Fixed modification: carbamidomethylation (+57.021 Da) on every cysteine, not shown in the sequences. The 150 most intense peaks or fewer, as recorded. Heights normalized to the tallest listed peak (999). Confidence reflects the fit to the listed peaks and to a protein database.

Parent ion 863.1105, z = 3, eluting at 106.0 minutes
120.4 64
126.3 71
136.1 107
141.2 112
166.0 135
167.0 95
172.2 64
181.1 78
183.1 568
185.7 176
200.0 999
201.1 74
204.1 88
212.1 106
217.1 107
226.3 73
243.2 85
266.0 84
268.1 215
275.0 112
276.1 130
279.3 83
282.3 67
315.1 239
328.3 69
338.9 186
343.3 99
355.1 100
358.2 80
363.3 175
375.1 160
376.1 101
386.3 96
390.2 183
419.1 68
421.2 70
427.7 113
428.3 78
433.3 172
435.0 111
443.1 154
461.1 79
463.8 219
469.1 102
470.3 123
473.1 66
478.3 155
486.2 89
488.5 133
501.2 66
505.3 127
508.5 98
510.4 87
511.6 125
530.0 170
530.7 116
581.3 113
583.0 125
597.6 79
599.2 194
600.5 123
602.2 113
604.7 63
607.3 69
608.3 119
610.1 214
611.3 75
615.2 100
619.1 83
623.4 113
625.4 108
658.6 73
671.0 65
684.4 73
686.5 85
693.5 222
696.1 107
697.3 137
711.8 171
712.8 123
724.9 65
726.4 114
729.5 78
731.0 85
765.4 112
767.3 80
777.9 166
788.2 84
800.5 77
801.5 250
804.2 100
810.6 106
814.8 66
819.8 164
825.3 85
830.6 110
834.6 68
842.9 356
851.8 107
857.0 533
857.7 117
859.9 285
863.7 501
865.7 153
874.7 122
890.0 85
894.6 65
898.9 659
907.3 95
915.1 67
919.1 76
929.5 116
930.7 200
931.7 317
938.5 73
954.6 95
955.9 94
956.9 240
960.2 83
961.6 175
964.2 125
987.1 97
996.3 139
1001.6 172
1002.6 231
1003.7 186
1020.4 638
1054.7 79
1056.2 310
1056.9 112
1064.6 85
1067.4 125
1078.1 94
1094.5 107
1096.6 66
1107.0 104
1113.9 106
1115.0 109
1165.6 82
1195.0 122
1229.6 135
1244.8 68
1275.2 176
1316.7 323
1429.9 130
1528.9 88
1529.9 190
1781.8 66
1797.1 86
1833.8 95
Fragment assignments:
ion	m/z
y2 +TR	276.1
y3 +V	375.1
y4 +L	488.5
y5 +H	625.4
y6 +T	726.4
y8 +GF	930.7
y9 +A	1001.6
y9++	501.2
y11 +DL	1229.6
y12 +S	1316.7
y13 +L	1429.9
y14 +V	1528.9
y15++ +V	814.8
y17++ +PA	898.9
y18++ +D	955.9
y20++ +GA	1020.4
b2 +AQ	200.0
b3 +Y	363.3
b4 +D	478.3
b19++	931.7
b22++ +THL	1107.0
y3-NH3	358.2
y4-H2O	470.3
y5-H2O	607.3
y10-H2O	1096.6
b2-NH3	183.1
b4-NH3	461.1
b14-H2O++	671.0
a2	172.2
precursor-H2O+++	857.0
Y immonium	136.1
ID: AQYDAGADPAVVLSDLAGFTHLVTR, probability 0.99
Formula: C115H179N31O37 | Monoisotopic mass: 2586.3078 Da | Precursor mass error: +0.7 ppm | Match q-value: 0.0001 | Protein match: DNA polymerase III subunit gamma/tau (dnaX, A0AAX3WK65) | Location: 302-326 | Observed mass: 2586.310 Da | Order not fixed by the main ion series: A1-Q2, G6-A7, P9-A10, D15-L16, G18-F19, T24-R25

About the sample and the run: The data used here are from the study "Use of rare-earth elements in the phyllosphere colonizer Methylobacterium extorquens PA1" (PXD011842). Derived from Methylorubrum extorquens PA1. Recorded for this sample: strain: PA1; material: bacterial cells. Digestion protease: trypsin. Instrument and fragmentation method: Orbitrap Fusion, HCD. Fragments were measured at unit resolution, so match them within 0.5 m/z.